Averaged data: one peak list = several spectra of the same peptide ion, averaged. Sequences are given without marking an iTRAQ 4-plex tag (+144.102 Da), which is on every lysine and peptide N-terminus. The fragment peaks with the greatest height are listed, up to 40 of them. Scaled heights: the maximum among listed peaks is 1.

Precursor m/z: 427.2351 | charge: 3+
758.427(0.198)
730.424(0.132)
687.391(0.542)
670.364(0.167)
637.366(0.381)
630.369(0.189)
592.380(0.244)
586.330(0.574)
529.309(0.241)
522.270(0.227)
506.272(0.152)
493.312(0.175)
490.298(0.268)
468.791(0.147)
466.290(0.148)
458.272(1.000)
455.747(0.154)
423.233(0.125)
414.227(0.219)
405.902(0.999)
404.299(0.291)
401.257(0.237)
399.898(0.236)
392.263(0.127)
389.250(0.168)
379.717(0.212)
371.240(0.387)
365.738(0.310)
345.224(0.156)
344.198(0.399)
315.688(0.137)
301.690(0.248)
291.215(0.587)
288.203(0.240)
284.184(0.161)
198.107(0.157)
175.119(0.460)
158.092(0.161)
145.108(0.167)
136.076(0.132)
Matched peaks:
- 175.119: y_1 +R
- 288.203: y_2 +I
- 522.270: y_4 +SM[Oxidation]
- 630.369: b_4
- 315.688: b_4++
- 687.391: b_5 +G
- 344.198: b_5++
- 758.427: b_6 +A
- 379.717: b_6++
- 423.233: b_7++ +S
- 158.092: y_1-NH3
- 371.240: y_3-CH4SO
- 458.272: y_4-CH4SO
- 529.309: y_5-CH4SO
- 586.330: y_6-CH4SO
- 670.364: b_5-NH3
- 414.227: b_7-H2O++
- 730.424: a_6
- 405.902: prec-CH4SO+++
- 145.108: whole tag
Call: RISEGASM[Oxidation]IR
Confidence in the match: almost certain, 99%
Other possibilities: nothing close
Chemical formula: C49[13C]3H94N17[15N]O17S
Matched intensity: 60%
Backbone bonds with an ion: 6 of 9
Organism: Plasmodium falciparum
Order not shown by the fragments: R1-E4

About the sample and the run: In terms of species, the sample is from Plasmodium falciparum. Method used for fragmentation: HCD.